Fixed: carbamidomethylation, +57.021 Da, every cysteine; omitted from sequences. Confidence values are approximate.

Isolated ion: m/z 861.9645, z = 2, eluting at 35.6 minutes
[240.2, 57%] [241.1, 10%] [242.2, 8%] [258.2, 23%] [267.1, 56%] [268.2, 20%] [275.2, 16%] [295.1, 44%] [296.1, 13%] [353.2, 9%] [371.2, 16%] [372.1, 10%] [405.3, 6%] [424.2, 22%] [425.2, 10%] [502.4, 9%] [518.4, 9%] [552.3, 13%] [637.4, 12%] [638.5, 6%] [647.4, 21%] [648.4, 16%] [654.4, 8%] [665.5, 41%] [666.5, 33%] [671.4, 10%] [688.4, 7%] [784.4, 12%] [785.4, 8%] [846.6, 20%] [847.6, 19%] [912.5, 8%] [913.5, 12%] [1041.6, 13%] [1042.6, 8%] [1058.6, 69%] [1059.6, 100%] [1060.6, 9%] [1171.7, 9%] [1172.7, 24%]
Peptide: FFEKLPDGTWNLKK
Probability: 99%
Formula: C83H123N19O21
Calculated mass: 1721.9141 Da
Taxon: Homo sapiens
Precursor neutral mass: 1721.914 Da
Peak identities: 258.2 -> y2-NH3, 267.1 -> a2, 275.2 -> y2, 295.1 -> b2, 371.2 -> y3-NH3, 424.2 -> b3, 502.4 -> y4, 518.4 -> b9++, 552.3 -> b4, 637.4 -> a5, 647.4 -> b5-H2O, 665.5 -> b5, 671.4 -> y5-NH3, 688.4 -> y5, 846.6 -> y7, 1041.6 -> y9-NH3, 1042.6 -> y9-NH3 isotope, 1058.6 -> y9, 1171.7 -> y10

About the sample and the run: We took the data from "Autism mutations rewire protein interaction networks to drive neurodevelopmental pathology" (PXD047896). The analysed material came from Homo sapiens. The digesting enzyme was trypsin. The peptide ions were fragmented by HCD. Fragment tolerance: 0.5 m/z.